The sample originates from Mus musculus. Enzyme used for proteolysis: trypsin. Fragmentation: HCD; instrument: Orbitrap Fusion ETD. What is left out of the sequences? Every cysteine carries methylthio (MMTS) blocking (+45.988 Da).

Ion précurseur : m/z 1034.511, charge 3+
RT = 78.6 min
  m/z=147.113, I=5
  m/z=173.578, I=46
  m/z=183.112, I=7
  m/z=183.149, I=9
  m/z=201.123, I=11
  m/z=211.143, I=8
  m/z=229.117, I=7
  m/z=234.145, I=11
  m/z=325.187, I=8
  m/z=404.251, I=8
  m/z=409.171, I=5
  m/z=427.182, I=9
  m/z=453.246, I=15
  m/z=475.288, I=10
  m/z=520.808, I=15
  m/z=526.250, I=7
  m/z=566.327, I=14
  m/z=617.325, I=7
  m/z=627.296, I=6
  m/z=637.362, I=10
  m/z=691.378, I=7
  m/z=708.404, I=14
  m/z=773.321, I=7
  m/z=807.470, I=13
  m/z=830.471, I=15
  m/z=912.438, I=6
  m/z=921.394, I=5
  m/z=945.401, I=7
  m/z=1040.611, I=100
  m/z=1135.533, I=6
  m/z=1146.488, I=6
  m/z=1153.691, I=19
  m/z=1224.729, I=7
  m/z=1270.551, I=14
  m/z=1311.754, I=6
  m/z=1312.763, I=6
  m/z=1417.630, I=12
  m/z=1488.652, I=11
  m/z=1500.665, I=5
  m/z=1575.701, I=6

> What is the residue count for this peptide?
The peptide has 29 residues.

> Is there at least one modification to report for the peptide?
The answer is no.

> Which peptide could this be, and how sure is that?
1. EVESVTPEHCIFASNTSALPINQIAAVSK (0.99)

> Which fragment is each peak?
147.113 (y1) | 183.149 (internal-LP-CO) | 201.123 (a2) | 211.143 (internal-LP) | 229.117 (b2) | 234.145 (y2) | 325.187 (internal-PIN) | 404.251 (y4) | 427.182 (b4-H2O) | 453.246 (internal-PINQ) | 475.288 (y5) | 520.808 (y10²⁺) | 526.250 (b5-H2O) | 566.327 (internal-PINQI) | 627.296 (b6-H2O) | 830.471 (y8) | 1040.611 (y10) | 1153.691 (y11) | 1224.729 (y12) | 1270.551 (b11) | 1311.754 (y13) | 1312.763 (y13 13C) | 1417.630 (b12) | 1488.652 (b13) | 1575.701 (b14)

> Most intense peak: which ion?
The ion at m/z 1040.611 is y10, corresponding to the last 10 residues (PINQIAAVSK), charge 1+.

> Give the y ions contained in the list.
y1, y2, y4, y5, y8, y10, y11, y12 and y13.